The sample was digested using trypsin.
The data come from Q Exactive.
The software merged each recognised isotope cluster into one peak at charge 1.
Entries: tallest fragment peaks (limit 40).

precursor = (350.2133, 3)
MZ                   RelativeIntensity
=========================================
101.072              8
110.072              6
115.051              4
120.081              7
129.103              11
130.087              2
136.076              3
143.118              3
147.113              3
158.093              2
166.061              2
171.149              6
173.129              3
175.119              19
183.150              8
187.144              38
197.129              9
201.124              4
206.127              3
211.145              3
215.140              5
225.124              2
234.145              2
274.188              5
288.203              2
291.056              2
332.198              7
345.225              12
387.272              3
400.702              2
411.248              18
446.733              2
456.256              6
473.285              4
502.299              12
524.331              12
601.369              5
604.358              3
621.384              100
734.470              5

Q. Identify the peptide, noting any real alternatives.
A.
1. GGVTLPLHVR [99%]

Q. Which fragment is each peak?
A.
- y1, 175.119
- y2, 274.188
- y3, 411.248
- y3++, 206.127
- y4, 524.331
- y5, 621.384
- y6, 734.470
- b2, 115.051
- y1-NH3, 158.093
- y5-NH3, 604.358
- internal VT-CO, 173.129
- internal LP-CO, 183.150
- internal TL-CO, 187.144
- internal TL-H2O, 197.129
- internal VT, 201.124
- internal LP, 211.145
- internal TL, 215.140
- Imm-H, 110.072

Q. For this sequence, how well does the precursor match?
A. Theoretical m/z = 350.2136, thus error = -0.8 ppm.

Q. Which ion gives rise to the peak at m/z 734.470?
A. m/z 734.470 corresponds to y6, i.e. the last 6 residues (LPLHVR), charge 1+.

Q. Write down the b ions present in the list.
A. b2.